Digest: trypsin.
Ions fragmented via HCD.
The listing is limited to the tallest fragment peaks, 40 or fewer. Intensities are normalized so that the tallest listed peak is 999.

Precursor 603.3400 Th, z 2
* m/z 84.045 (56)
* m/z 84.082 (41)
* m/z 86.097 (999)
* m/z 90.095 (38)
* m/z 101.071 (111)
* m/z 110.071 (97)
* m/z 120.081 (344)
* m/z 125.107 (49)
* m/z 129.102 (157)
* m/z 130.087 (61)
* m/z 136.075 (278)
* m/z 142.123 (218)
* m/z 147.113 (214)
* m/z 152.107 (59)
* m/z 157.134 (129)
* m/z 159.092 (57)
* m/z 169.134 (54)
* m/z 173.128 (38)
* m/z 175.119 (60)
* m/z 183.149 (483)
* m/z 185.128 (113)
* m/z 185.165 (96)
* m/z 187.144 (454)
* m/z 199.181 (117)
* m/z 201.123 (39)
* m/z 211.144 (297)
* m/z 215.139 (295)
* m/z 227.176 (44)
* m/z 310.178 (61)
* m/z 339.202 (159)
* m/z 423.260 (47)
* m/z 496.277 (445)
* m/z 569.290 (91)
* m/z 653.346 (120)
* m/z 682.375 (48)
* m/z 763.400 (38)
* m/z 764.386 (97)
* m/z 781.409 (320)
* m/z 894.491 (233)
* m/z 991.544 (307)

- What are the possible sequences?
  LTPLQTELYK
Match confidence: highly likely

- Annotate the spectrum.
  y1 = 147.11; y2 = 310.18; y3 = 423.26; y5 = 653.35; y6 = 781.41; y7 = 894.49; y8 = 991.54; y8++ = 496.28; b2 = 215.14; y1-H2O = 129.10; y1-NH3 = 130.09; y6-H2O = 763.40; y6-NH3 = 764.39; a2 = 187.14; int. PL-CO = 183.15; int. PL = 211.14; int. PLQ = 339.20; int. PLQTE = 569.29; int. PLQTEL = 682.38; Imm-E-H2O = 84.05; Imm-K-NH3 = 84.08; Imm-L/I = 86.10; Imm-Q = 101.07; Imm-Y = 136.08

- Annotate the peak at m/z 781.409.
  Ion y6 is the peak at m/z 781.409: the last 6 residues (QTELYK), charge 1+.